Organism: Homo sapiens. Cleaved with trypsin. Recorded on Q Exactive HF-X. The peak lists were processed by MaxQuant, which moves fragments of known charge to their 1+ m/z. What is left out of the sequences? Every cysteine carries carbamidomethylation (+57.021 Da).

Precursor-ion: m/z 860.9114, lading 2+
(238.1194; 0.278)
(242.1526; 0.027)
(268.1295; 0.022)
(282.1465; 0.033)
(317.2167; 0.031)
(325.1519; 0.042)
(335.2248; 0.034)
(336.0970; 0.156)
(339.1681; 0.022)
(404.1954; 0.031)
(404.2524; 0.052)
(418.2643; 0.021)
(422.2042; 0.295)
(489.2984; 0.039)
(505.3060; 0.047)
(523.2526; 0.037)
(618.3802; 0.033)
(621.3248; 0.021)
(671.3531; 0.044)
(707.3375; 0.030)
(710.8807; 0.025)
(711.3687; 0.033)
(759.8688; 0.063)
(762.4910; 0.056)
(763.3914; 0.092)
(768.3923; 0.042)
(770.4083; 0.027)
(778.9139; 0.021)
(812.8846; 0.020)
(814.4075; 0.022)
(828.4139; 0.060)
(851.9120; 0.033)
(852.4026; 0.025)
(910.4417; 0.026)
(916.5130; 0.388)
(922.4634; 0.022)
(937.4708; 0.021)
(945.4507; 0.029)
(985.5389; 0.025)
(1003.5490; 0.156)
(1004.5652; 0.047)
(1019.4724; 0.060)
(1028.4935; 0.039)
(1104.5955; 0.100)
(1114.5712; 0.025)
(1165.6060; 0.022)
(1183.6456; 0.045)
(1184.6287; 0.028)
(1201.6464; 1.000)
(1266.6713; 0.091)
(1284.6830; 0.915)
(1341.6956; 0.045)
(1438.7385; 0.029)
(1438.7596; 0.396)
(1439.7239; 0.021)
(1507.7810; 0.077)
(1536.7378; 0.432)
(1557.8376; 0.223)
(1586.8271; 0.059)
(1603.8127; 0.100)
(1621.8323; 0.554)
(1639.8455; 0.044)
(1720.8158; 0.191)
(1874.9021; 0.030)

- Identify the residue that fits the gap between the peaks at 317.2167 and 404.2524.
  A gap of 87.0357 fits serine (S), residue mass 87.0320.

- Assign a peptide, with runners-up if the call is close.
  PSPGT[+79.9663]PTSPSNLTSGLK
Reliability: 0.99

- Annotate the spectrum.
  317.2167,y3
404.2524,y4
505.3060,y5
618.3802,y6
916.5130,y9
1003.5490,y10
1104.5955,y11
1201.6464,y12
1536.7378,y15
282.1465,b3
339.1681,b4
985.5389,y10-H2O
1183.6456,y12-H2O
1184.6287,y12-NH3
1284.6830,y13-H3PO4
1341.6956,y14-H3PO4
671.3531,y14-H3PO4++
1438.7596,y15-H3PO4
759.8688,y15-H2O++
422.2042,b5-H3PO4
707.3375,b8-H3PO4
851.9120,prec-H2O++
852.4026,prec-NH3++
1720.8158,prec
336.0970,internal PGT[+79.9663]